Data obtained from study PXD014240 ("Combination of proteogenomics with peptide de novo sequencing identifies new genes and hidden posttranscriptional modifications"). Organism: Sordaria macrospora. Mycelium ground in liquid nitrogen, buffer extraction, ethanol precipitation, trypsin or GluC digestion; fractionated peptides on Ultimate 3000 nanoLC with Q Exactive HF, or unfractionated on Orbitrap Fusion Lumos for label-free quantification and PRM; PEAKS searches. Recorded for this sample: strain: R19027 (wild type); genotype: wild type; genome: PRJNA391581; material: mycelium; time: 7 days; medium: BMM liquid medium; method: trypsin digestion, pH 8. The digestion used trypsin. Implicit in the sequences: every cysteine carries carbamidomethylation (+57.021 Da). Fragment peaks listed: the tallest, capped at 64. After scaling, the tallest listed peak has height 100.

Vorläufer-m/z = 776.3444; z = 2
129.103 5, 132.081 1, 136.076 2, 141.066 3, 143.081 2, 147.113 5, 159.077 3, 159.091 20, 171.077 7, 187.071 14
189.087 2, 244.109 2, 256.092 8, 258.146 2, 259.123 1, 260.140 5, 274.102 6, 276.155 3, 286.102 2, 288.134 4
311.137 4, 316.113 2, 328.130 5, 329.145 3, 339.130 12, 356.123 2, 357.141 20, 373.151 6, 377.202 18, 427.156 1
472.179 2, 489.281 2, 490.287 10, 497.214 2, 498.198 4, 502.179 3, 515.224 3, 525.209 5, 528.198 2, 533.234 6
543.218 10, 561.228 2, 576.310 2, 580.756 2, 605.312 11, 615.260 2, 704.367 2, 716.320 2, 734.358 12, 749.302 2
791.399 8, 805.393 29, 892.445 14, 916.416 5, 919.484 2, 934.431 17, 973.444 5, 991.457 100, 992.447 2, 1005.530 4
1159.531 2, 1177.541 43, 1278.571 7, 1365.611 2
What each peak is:
129.10  y1-H2O
147.11  y1
159.08  a2
159.09  imm(W)
171.08  internal ST-H2O
187.07  b2
189.09  internal ST
244.11  internal WG
256.09  b3-H2O
258.15  y2-H2O
260.14  internal TW-CO
274.10  b3
276.16  y2
288.13  internal TW
316.11  internal AED
357.14  b4-H2O
373.15  internal WGE
377.20  y3
490.29  y4
533.23  a5
543.22  b5-H2O
561.23  b5
580.76  y10-NH3++
605.31  y5
734.36  y6
805.39  y7
916.42  y8-H2O
934.43  y8
973.44  y9-H2O
991.46  y9
1159.53  y10-H2O
1177.54  y10
1278.57  y11
1365.61  y12
Interpretation: ADSTWGEAEDITEK
P(correct): 0.99
Alternatives: none in contention
Formula: C65H98N16O28
Monoisotopic mass: 1550.6736 Da
Bonds covered: 12 of 13
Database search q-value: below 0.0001
From protein: WW domain-containing protein (SMACR_12886, A0A8S8ZYV8)
Species: Sordaria macrospora
Precursor neutral mass: 1550.674 Da
Probably mixed in: KVLADGTYATETALTSQSTAAAR (3+), giving y6 576.31, y7 704.37, y8 791.40, y9 892.45, b9 919.48, y10 1005.53